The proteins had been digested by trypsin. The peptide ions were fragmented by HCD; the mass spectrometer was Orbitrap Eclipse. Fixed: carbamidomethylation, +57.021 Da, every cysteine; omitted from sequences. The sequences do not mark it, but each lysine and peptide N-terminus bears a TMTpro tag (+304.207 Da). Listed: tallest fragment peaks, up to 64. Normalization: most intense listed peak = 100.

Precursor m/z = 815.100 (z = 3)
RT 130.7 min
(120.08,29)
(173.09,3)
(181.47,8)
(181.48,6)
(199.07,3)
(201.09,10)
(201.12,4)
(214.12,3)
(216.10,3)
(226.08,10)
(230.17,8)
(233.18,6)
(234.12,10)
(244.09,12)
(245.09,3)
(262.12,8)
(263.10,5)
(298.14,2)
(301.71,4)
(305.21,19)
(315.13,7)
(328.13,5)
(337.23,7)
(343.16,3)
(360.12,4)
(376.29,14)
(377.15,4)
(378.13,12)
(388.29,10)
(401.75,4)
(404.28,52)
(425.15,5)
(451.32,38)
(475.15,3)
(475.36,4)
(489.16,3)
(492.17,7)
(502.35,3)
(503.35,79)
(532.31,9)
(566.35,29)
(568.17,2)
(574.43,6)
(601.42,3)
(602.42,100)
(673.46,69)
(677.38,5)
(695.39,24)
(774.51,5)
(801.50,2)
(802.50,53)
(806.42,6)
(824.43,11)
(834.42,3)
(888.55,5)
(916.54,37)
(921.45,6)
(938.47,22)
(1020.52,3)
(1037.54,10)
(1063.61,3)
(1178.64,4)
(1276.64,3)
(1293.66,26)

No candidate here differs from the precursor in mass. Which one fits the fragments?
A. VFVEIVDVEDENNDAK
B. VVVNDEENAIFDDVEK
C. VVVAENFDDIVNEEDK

Pick C, VVVAENFDDIVNEEDK. b and y ions matched to peaks: 3 for A, 6 for B and 16 for C.

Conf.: 99%
Peak assignments: y1 451.32, y2 566.35, y3 695.39, y4 824.43, y5 938.47, y6 1037.54, y15(2+) 1020.52, b1 404.28, b2 503.35, b3 602.42, b4 673.46, b5 802.50, b6 916.54, b7 1063.61, b8 1178.64, b9 1293.66, y3-18 677.38, y4-18 806.42, b9-17 1276.64, a1 376.29, a2 475.36, a3 574.43, a5 774.51, a6 888.55, int AE-28 173.09, int AE 201.09, int VN 214.12, int EN-28 216.10, int EN-18 226.08, int NF-28 234.12, int EN 244.09, int NF 262.12, int FD 263.10, int AEN 315.13, int VNE 343.16, int NFD 377.15, int FDD 378.13, int NFDD 492.17, immonium F 120.08, cleaved tag 305.21